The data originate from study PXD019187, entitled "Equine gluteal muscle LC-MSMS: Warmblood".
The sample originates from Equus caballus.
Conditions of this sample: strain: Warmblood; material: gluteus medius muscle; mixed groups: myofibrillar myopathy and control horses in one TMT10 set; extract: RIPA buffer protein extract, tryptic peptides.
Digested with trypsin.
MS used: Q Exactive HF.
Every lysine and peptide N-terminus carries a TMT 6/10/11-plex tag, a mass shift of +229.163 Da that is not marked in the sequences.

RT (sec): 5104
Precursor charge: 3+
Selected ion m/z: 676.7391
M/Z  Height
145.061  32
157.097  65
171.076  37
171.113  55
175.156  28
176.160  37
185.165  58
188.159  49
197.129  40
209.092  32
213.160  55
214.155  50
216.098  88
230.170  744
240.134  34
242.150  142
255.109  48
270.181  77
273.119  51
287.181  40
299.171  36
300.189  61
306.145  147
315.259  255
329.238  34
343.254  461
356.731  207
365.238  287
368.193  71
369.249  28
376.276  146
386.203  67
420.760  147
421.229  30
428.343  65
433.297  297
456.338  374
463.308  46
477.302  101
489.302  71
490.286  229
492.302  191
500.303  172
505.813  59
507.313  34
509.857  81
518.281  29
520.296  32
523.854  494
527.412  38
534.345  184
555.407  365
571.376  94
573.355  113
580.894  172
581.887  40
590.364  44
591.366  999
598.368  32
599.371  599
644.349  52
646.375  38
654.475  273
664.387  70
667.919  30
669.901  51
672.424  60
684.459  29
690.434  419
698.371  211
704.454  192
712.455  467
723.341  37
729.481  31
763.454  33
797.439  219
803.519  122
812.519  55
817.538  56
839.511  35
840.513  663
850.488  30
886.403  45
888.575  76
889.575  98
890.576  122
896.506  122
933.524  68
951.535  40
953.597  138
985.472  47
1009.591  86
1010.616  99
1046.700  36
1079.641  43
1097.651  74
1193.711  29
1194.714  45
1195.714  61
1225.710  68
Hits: {"VGNVLQLGSQLVGTGK": 0.99}
PTMs: only the fixed ones
Error: -9.4 ppm
Share of listed intensity explained: 46%
Backbone bonds with an ion: 14 of 15
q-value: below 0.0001
From protein: Dystrophin (DMD, A0A9L0RJK9)
Location: 397-412
Order taken from the database: G2-N3
Peak labels: {"y4": 591.366, "intact tag": 230.170, "b6": 840.513, "b4": 599.371, "b5": 712.455, "y5": 690.434, "y2": 433.297, "y3": 534.345, "b3": 500.303, "y1": 376.276, "b7": 953.597, "y6": 803.519, "y4-H2O": 573.355, "b8": 1010.616, "a4": 571.376, "int. GTG": 216.098, "int. LVG": 270.181, "b9": 1097.651, "b10": 1225.710, "int. QLGS": 386.203, "y5-H2O": 672.424, "a6": 812.519, "int. GSQ": 273.119, "int. GSQ-H2O": 255.109, "b9-H2O": 1079.641, "y4-H2O^2": 287.181, "int. QLG": 299.171, "b1": 329.238, "a5": 684.459}